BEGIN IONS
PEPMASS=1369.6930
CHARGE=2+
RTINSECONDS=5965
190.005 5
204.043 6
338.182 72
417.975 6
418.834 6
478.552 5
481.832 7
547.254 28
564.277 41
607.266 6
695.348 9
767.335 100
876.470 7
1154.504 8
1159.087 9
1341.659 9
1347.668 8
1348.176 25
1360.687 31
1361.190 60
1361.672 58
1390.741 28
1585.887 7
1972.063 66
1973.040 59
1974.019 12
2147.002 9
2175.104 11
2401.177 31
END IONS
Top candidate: LYQPQDATTNPSLILNAAQIPEYR with a sodium ion in place of a proton (+21.982 Da); the site is not settled (prob. 0.40)
Neutral mass: 2737.371 Da
Identified fragments:
y2: 338.18
y4-NH3: 547.25
y4: 564.28
b6: 767.34
y7: 876.47
b10: 1154.50
y21-NH3++: 1159.09
p-H2O++: 1360.69
p-NH3++: 1361.19
y18: 1972.06
b20: 2175.10
b22: 2401.18

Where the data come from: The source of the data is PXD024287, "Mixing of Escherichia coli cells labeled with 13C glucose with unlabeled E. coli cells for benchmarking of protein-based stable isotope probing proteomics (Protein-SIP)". The sample analysed here came from Escherichia coli. Recorded for this sample: strain: K-12; material: cell pellet; medium: M9 minimal medium with glucose. Peptides were generated by digestion with trypsin. Setup: Q Exactive Plus, HCD.